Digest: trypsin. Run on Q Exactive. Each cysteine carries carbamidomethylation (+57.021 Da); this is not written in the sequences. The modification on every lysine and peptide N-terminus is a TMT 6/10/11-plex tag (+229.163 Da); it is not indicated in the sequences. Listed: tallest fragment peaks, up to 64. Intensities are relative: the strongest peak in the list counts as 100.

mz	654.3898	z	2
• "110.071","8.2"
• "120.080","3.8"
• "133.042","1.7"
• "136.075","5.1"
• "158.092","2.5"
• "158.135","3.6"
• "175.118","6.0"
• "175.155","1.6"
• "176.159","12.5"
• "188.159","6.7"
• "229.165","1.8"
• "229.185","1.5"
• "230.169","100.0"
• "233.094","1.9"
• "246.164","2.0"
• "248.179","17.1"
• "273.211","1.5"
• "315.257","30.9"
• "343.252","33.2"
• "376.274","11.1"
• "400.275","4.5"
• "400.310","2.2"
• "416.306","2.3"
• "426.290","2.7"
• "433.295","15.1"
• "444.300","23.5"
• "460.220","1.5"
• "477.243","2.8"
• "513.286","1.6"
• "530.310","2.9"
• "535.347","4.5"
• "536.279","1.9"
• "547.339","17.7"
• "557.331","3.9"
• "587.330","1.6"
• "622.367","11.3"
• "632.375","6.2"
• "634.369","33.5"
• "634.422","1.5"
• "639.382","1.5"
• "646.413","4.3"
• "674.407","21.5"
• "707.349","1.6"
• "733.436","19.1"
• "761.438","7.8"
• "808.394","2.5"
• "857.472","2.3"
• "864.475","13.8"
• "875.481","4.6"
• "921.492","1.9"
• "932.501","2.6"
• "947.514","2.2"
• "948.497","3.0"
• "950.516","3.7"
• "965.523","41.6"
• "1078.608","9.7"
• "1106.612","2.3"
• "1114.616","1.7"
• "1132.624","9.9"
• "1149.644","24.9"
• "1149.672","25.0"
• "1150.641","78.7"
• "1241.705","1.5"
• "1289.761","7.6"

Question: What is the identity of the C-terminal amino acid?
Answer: Lysine, i.e. K.

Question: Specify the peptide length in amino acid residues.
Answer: 8 residues long.

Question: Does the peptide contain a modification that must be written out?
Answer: No reportable modification.

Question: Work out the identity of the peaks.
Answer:
cleaved tag: 230.17
internal-TM: 233.09
a1: 315.26
b1: 343.25
y1: 376.27
a2: 416.31
b2-H2O: 426.29
y2: 433.30
b2: 444.30
y3-NH3: 530.31
y3: 547.34
b3-H2O: 557.33
y4: 634.37
a4: 646.41
b4: 674.41
y5: 733.44
b5: 761.44
b6-H2O: 857.47
y6: 864.48
b6: 875.48
b7: 932.50
y7-H2O: 947.51
y7-NH3: 948.50
y7: 965.52

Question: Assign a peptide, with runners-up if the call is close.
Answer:
1. ITMVSNGK (99%)

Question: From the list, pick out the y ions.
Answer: y1, y2, y3, y4, y5, y6 and y7.

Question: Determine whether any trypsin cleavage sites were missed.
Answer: None present.

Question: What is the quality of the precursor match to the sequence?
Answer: The m/z should be 654.3915 in theory, so the error is -2.6 ppm.